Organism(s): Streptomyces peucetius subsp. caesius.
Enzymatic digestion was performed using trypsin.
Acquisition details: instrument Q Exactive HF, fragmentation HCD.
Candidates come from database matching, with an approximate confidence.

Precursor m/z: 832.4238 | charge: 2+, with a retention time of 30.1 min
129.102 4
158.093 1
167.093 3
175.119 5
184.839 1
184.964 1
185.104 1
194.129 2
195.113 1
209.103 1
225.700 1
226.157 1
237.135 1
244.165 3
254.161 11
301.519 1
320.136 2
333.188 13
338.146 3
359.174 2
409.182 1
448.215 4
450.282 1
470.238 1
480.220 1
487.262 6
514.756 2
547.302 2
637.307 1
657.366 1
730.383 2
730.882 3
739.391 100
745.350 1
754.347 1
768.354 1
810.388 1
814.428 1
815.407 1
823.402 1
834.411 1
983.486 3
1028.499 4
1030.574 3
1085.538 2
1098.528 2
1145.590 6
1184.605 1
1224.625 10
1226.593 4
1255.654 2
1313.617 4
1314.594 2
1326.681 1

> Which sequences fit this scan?
1. ADPRPVPPISADDTGR (confidence 99%)

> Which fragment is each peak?
m/z 175.12: y1
m/z 333.19: y3
m/z 448.22: y4
m/z 834.41: y8
m/z 1028.50: y10
m/z 514.76: y10++
m/z 1224.63: y12
m/z 739.39: y14++
m/z 1030.57: b10
m/z 158.09: y1-NH3
m/z 409.18: y8-NH3++
m/z 730.38: y14-H2O++
m/z 730.88: y14-NH3++
m/z 195.11: int. PP
m/z 254.16: int. PR
m/z 450.28: int. PRPV